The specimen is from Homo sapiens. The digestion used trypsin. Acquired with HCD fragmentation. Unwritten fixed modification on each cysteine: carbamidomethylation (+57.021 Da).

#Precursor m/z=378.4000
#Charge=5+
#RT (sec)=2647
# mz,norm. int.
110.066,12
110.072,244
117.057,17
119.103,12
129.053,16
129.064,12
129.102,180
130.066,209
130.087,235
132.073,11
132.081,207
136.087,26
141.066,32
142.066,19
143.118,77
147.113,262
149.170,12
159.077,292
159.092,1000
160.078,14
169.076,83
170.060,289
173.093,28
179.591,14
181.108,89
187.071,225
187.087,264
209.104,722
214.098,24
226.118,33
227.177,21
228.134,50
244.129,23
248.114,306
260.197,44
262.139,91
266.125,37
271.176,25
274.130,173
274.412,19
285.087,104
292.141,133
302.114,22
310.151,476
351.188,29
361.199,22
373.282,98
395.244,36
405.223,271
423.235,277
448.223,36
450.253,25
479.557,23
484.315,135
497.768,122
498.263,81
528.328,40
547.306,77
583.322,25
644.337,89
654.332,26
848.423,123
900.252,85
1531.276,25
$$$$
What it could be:
1. HATLWDAVGHRPVWDK (probable)
Elemental formula: C87H126N26O22
Error: +5.1 ppm
Share of listed intensity explained: 64%
Bonds covered: 9 of 15
Protein: Echinoderm microtubule-associated protein-like 1 (EML1, O00423)
Location: 566-581
Stretches of unproven order: H1-A2, W5-A7, G9-R11, P12-V13
Identified fragments:
Imm-W 159.092
b(2) 209.104
b(3) 310.151
internal DA-28 159.077
b(4) 423.235
b(4)-18 405.223
y(1) 147.113
Imm-H 110.072
y(1)-17 130.087
internal DA 187.071
y(1)-18 129.102
b(3)-18 292.141
y(8)^2 497.768
y(2) 262.139
a(2) 181.108
y(5) 644.337
y(9)^2 547.306
internal AVG 228.134
a(4) 395.244
y(3) 448.223
internal GHR 351.188
internal AT 173.093
y(2)-18 244.129
internal WD 302.114
internal DA-28 isotope 160.078